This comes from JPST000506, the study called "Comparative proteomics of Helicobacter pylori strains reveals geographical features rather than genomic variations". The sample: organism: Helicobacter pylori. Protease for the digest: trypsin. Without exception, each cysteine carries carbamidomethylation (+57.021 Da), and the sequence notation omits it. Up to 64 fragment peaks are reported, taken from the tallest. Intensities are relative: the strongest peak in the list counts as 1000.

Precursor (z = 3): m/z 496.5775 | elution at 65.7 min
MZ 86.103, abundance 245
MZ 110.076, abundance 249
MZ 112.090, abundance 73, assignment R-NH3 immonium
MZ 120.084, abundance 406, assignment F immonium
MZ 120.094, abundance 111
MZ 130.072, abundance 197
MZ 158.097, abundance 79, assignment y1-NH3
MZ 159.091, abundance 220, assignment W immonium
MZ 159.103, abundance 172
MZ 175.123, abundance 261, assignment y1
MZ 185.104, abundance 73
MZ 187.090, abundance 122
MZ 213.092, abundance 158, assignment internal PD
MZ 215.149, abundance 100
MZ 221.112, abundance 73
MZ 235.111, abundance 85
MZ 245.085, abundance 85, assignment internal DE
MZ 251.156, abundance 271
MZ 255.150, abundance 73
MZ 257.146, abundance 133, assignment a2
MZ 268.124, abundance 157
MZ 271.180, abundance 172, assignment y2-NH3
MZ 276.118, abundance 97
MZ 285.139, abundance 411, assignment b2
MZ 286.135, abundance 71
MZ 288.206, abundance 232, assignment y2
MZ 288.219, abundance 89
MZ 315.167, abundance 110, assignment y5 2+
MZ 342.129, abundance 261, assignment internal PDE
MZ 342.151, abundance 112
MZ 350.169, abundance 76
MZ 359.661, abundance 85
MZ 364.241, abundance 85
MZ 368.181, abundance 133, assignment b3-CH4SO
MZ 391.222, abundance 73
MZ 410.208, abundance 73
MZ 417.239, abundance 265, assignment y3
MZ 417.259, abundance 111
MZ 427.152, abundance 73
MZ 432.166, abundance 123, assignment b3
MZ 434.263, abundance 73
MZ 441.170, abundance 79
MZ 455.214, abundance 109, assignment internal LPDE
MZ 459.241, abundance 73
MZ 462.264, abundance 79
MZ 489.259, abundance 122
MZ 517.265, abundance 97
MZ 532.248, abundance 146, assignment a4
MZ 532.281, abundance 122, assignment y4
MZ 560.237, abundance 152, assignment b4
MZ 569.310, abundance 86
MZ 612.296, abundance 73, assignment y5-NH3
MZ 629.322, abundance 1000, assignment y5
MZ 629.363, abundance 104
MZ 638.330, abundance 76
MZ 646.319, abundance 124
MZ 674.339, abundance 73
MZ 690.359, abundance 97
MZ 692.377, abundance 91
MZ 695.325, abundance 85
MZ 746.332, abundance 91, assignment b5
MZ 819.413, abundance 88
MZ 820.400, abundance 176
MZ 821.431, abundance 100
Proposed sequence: FHM(ox)QWLPDELR (prob. 99%)
Mods: oxidation on M3; Theoretical neutral mass: 1486.7027 Da; Precursor mass error: +5.3 ppm; Order not fixed by the main ion series: F1-H2